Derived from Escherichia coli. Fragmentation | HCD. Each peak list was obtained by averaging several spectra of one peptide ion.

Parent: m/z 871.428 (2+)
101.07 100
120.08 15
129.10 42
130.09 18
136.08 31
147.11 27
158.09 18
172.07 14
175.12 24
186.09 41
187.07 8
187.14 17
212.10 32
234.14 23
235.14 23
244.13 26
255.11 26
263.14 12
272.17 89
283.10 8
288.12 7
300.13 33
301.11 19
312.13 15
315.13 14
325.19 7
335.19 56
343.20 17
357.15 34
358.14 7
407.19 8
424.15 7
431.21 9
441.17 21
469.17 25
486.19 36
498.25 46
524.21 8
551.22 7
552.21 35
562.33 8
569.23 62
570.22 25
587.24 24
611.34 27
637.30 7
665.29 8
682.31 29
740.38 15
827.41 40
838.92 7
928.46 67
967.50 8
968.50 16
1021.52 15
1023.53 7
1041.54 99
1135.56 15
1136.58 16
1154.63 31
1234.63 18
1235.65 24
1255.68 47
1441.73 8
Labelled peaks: 147.11 [y1 +K]; 234.14 [y2 +S]; 335.19 [y3 +T]; 498.25 [y4 +Y]; 611.34 [y5 +L]; 740.38 [y6 +E]; 827.41 [y7 +S]; 928.46 [y8 +T]; 1041.54 [y9 +L]; 1154.63 [y10 +I]; 1255.68 [y11 +T]; 1441.73 [y13 +GE]; 187.07 [b2 +[Carboxymethyl]-AG]; 301.11 [b3 +N]; 358.14 [b4 +G]; 129.10 [y1-H2O]; 130.09 [y1-NH3]; 1023.53 [y9-H2O]; 283.10 [b3-H2O]; 469.17 [b5-H2O]; 288.12 [internal-GET]; 431.21 [internal-LTSE]; 136.08 [immonium Y]
Hits: {"[Carboxymethyl]-AGNGETILTSELYTSK": "99%"}
Mods: carboxymethylation on the N-terminus; Chemical formula: C74H120N18O30; Backbone bonds with an ion: 14 of 15; Protein match: UPF0339 protein YegP (yegP, P76402); Residues the ladder does not order: A1-G2